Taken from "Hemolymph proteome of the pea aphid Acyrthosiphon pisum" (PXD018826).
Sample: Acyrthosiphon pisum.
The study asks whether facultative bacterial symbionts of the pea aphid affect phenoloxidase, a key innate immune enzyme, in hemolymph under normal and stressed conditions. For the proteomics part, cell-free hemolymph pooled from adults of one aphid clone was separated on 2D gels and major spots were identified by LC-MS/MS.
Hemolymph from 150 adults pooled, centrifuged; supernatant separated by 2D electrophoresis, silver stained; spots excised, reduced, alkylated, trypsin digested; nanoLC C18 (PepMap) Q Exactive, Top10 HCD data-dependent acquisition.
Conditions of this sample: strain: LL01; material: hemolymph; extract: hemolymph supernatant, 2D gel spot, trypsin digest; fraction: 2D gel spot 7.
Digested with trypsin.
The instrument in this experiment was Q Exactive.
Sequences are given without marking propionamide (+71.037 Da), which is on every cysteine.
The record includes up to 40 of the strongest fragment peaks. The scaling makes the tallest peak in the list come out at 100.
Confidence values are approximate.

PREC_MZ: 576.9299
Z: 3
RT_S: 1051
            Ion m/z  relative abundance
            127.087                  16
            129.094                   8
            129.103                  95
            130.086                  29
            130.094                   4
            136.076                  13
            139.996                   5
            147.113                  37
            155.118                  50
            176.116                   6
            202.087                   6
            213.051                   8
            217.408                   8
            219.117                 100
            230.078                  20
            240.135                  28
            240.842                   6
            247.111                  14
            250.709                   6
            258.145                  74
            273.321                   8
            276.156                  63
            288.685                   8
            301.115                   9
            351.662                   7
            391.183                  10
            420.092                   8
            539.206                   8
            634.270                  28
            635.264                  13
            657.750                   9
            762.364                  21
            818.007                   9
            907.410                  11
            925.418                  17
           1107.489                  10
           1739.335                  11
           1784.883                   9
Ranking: {"M[Oxidation]VNDAEKYKNEDEK": 0.99}
Mods: oxidation on M1; Chemical formula: C71H113N19O29S; Theoretical neutral mass: 1727.7672 Da; Precursor mass error: +0.4 ppm; Bonds covered: 6 of 13; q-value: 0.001; Organism: Acyrthosiphon pisum
Assignments: 147.11 is y1 | 276.16 is y2 | 391.18 is y3 | 634.27 is y5 | 762.36 is y6 | 247.11 is b2 | 129.10 is y1-H2O | 130.09 is y1-NH3 | 258.15 is y2-H2O | 907.41 is y7-H2O | 219.12 is a2 | 230.08 is int. ND | 301.12 is int. NDA | 136.08 is Imm-Y